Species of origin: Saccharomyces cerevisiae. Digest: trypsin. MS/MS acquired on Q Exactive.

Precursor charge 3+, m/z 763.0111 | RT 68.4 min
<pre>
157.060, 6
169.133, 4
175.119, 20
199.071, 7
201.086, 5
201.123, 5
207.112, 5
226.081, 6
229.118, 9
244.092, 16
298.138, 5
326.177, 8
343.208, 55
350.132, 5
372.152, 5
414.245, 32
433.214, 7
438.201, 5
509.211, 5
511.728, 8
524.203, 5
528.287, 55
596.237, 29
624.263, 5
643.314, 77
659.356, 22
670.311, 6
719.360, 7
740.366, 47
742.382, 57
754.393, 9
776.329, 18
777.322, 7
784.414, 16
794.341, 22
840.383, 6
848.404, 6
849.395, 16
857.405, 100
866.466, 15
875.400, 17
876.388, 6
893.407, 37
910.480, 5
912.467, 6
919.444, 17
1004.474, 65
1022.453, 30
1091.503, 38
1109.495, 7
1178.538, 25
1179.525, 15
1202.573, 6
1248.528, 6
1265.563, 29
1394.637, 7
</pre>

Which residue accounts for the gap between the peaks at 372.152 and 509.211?
Taking the difference yields 137.059, in agreement with histidine (H), residue mass 137.059.

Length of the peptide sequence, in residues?
Residues: 21.

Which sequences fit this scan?
NEQHSPTVESSSFDVN(deam)NAPAR
Conf.: 95%

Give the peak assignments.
{"y1": 175.119, "int TV": 201.123, "b2-H2O": 226.081, "int VE": 229.118, "b2": 244.092, "y3-NH3": 326.177, "y3": 343.208, "int SFD": 350.132, "b3": 372.152, "y4": 414.245, "b8-H2O 2+": 438.201, "b4": 509.211, "b9 2+": 511.728, "y5": 528.287, "b5": 596.237, "y6": 643.314, "y7": 742.382, "b7-H2O": 776.329, "b7-NH3": 777.322, "b7": 794.341, "y8-NH3": 840.383, "y8": 857.405, "b8-H2O": 875.400, "b8-NH3": 876.388, "b8": 893.407, "y9": 1004.474, "b9": 1022.453, "y10": 1091.503, "b10": 1109.495, "y11": 1178.538, "y12-NH3": 1248.528, "y12": 1265.563}